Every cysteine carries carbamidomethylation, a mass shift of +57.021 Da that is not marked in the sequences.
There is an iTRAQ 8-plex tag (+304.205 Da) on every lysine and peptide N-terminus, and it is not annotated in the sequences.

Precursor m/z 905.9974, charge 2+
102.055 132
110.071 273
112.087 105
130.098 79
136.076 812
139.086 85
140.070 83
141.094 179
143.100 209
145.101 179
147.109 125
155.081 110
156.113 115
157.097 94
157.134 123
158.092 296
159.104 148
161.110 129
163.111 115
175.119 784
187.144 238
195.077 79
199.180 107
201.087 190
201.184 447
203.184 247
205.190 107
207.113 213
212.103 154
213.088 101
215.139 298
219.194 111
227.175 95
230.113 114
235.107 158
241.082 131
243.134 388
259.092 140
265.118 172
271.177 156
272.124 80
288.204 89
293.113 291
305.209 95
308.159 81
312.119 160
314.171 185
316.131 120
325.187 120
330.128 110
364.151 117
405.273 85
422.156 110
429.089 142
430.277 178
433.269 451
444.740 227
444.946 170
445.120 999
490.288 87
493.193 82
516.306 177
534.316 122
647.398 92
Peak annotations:
- 175.119: y(1) +R
- 288.204: y(2) +L
- 430.277: y(4) +AA
- 433.269: b(1) +Q
- 534.316: b(2) +T
- 647.398: b(3) +I
- 158.092: y(1)-17
- 271.177: y(2)-17
- 516.306: b(2)-18
- 405.273: a(1)
- 272.124: internal EAA
- 312.119: internal EEA-18
- 314.171: internal LEA
- 330.128: internal EEA
- 364.151: internal EAY
- 422.156: internal YEE
- 493.193: internal EAYE
- 102.055: imm(E)
- 112.087: imm(R-17)
- 136.076: imm(Y)
- 305.209: intact tag
Call: QTILEAYEEAALR, firm, 99%
Mods: only the fixed ones | Monoisotopic mass: 1809.9779 Da | Error: +1.3 ppm | Bond coverage: 6 of 12 | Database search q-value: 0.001

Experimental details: The sample was sourced from Rattus rattus. Experimental condition: material: INS-1E insulinoma cells; strain: INS-1E. Cleaved with trypsin. Instrument: LTQ Orbitrap Velos (fragmentation by HCD).